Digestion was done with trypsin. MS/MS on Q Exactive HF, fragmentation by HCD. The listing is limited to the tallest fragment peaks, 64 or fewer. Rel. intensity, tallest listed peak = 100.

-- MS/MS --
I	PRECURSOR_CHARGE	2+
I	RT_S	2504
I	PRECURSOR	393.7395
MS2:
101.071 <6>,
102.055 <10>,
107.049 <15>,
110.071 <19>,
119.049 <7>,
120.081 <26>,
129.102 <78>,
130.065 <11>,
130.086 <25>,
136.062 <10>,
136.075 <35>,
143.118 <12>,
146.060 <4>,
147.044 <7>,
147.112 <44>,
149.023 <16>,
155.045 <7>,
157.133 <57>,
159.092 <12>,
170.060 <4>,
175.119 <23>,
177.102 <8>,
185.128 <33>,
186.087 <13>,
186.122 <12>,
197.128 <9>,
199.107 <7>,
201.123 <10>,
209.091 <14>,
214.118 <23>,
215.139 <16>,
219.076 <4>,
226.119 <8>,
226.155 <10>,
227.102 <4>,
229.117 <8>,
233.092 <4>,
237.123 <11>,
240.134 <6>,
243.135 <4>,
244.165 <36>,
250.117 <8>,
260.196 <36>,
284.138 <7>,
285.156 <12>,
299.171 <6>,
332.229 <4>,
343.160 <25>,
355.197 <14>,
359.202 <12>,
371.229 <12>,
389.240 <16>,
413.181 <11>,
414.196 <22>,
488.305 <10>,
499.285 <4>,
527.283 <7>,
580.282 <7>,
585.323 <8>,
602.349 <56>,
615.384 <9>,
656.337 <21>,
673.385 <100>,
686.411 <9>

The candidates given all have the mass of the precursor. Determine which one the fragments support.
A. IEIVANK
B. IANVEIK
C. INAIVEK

B, peptide IANVEIK. The number of matched b and y ions is 3 for A, 9 for B and 4 for C.

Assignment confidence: 0.99
Matched peaks: 147.112 = y1, 260.196 = y2, 389.240 = y3, 488.305 = y4, 602.349 = y5, 673.385 = y6, 185.128 = b2, 299.171 = b3, 527.283 = b5, 129.102 = y1-H2O, 130.086 = y1-NH3, 371.229 = y3-H2O, 585.323 = y5-NH3, 157.133 = a2, 499.285 = a5, 285.156 = internal ANV, 343.160 = internal NVE, 414.196 = internal ANVE, 102.055 = immonium E